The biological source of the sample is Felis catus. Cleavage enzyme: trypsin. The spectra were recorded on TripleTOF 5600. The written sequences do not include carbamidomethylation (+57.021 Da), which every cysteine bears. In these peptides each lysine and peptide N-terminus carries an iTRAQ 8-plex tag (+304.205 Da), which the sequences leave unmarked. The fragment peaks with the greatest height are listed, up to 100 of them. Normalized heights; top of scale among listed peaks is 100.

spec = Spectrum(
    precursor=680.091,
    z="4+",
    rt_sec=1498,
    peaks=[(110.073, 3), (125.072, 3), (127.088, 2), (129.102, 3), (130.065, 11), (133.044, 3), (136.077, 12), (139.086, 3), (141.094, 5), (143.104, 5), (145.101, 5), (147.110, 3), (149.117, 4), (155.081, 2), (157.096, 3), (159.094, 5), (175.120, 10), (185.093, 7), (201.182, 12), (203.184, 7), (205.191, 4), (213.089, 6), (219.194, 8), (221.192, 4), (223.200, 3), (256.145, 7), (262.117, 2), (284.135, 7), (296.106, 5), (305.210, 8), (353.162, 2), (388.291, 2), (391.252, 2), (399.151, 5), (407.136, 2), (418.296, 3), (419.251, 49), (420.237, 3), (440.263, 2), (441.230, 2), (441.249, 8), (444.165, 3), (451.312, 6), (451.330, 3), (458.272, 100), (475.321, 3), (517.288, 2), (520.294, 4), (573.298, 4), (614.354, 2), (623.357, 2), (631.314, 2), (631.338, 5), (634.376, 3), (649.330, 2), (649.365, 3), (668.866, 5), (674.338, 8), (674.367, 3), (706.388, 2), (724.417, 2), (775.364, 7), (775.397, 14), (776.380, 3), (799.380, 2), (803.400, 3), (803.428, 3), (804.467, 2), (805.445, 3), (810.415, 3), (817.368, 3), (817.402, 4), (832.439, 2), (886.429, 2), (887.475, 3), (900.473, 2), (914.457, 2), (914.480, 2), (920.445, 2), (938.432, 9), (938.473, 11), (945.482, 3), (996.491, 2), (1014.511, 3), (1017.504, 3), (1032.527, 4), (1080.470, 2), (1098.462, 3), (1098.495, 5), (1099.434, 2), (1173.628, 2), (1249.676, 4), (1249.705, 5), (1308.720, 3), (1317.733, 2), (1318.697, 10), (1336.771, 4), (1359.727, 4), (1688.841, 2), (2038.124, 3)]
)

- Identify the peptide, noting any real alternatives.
  NPDADKSPWCYTTDPSVR (0.99)

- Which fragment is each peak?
  133.044: imm(C(cam)); 136.077: imm(Y); 157.096: internal SP-CO; 159.094: imm(W); 175.120: y1; 185.093: internal SP; 213.089: internal PD; 399.151: internal PDAD; 419.251: b1; 440.263: y4-H2O; 441.249: y4-NH3; 458.272: y4; 573.298: y5; 631.338: b3; 668.866: b7++; 674.338: y6; 775.397: y7; 799.380: b5-H2O; 817.402: b5; 920.445: y8-H2O; 938.473: y8; 1080.470: y9-H2O; 1098.495: y9; 1249.705: b6; 1318.697: b7-H2O

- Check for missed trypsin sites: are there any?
  1 skipped, after K6.